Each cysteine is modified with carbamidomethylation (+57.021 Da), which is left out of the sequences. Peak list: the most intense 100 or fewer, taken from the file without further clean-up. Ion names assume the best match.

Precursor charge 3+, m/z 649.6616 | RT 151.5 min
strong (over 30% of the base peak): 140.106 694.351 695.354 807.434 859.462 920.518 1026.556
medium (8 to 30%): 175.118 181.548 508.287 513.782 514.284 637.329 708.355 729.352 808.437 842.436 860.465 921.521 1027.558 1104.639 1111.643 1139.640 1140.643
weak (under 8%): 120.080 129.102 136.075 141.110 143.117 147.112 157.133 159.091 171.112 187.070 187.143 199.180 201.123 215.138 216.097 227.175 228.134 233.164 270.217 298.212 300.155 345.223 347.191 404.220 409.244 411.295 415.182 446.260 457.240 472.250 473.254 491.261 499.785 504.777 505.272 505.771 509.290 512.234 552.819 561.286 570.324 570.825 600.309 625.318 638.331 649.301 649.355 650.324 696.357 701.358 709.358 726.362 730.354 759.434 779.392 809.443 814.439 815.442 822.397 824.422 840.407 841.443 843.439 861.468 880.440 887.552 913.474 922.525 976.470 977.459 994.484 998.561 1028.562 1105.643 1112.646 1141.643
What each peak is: 120.080 = immonium F, 129.102 = y1-H2O+, 147.112 = y1+, 157.133 = a1+, 300.155 = b2+, 347.191 = y3+, 415.182 = b3+, 446.260 = y4+, 512.234 = b4+, 561.286 = y5+, 625.318 = b5+, 708.355 = y6+, 709.358 = y6+ isotope, 726.362 = b6+, 779.392 = y7+, 822.397 = b7-H2O+, 840.407 = b7+, 880.440 = y8+, 976.470 = y9-H2O+, 977.459 = y9-NH3+, 994.484 = y9+
Sequences that fit:
- K[+56.0262]DDPLTNLNTAFDVAEK (prob. 40%)
Neutral mass: 1945.963 Da

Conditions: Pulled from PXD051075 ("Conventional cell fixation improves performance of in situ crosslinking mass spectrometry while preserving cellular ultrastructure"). Species in the dataset: Escherichia coli and Homo sapiens. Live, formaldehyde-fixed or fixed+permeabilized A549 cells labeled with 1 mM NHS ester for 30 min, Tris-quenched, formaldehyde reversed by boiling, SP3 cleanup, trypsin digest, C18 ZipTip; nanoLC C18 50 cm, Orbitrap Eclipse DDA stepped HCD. Sample details: strain: A549; material: cells; treatment: 4% formaldehyde fixation; dose: 1 mM labeling reagent; time: 30 min labeling; medium: Ham's F-12K with 10% FBS. Peptides were generated by digestion with trypsin. Peptides were fragmented with HCD and the spectra were recorded on Orbitrap Eclipse.